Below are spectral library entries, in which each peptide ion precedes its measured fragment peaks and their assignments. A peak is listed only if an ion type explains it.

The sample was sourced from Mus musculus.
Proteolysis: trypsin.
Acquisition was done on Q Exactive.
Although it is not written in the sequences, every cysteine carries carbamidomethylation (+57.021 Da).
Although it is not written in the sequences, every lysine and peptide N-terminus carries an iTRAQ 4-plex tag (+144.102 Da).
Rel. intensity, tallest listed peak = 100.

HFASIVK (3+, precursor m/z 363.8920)
110.071	10	imm(H)
120.081	36	imm(F)
145.108	24	tag ion
173.129	11	int(SI-CO)
201.124	3	int(SI)
215.122	6	b2++
250.641	3	b3++
254.173	6	a1
274.188	3	y1-NH3
282.168	45	b1
285.151	4	b4-H2O++
291.215	100	y1
390.283	59	y2
401.242	2	a2
429.236	13	b2
500.275	7	b3
503.368	4	y3
559.312	2	a4
569.296	18	b4-H2O
587.307	3	b4
590.401	3	y4
Confidence in the match: confident

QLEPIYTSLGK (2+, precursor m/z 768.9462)
136.076	25	imm(Y)
145.108	53	tag ion
183.149	25	int(PI-CO)
211.144	17	int(PI)
245.172	25	a1
265.118	6	int(YT)
273.168	100	b1
291.214	62	y1
348.236	89	y2
358.256	10	a2
374.207	8	int(PIY)
386.252	39	b2
454.277	6	y7-H2O++
461.321	41	y3
475.254	11	int(PIYT)
487.299	18	a3
498.270	13	b3-NH3
515.294	77	b3
548.353	51	y4
562.287	5	int(PIYTS)
612.349	13	b4
631.386	6	y5-H2O
649.400	52	y5
725.433	11	b5
760.435	7	p-NH3++
794.450	5	y6-H2O
812.464	57	y6
925.547	12	y7
1004.589	9	y8-H2O
1022.600	90	y8
1133.632	7	y9-H2O
1151.640	13	y9
1264.726	14	y10
Confidence in the match: confident

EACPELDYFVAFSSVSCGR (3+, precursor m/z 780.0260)
120.081	100	imm(F)
133.043	10	imm(C(cam))
136.076	82	imm(Y)
145.108	46	tag ion
158.092	9	y1-NH3
175.119	51	y1
232.141	16	y2
374.158	8	y3-H2O
505.220	16	b3
665.305	14	y6
731.316	14	b5
752.336	16	y7
899.406	16	y8
959.425	39	b7
970.443	17	y9
1122.489	19	b8
Confidence in the match: confident

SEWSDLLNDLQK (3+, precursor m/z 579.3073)
145.109	12	tag ion
159.092	8	imm(W)
230.077	7	int(ND)
232.141	4	b1
291.215	56	y1
343.160	7	int(LND)
361.184	11	b2
401.264	12	y2-H2O
402.246	30	y2-NH3
419.274	20	y2
519.269	4	a3
532.358	19	y3
547.263	10	b3
616.284	6	b4-H2O
634.296	7	b4
647.385	12	y4
731.312	8	b5-H2O
744.399	7	y5-NH3
749.322	100	b5
761.428	20	y5
834.410	5	a6
862.406	28	b6
975.485	5	b7
Confidence in the match: confident

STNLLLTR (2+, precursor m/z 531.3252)
145.108	59	tag ion
158.092	21	y1-NH3
175.119	100	y1
204.145	11	a1
232.140	21	b1
259.140	18	y2-NH3
389.251	10	y3
447.232	26	b3
502.335	18	y4
522.320	17	p-H2O++
560.316	60	b4
615.419	14	y5
673.401	27	b5
729.463	19	y6
786.485	14	b6
830.509	53	y7
Confidence in the match: confident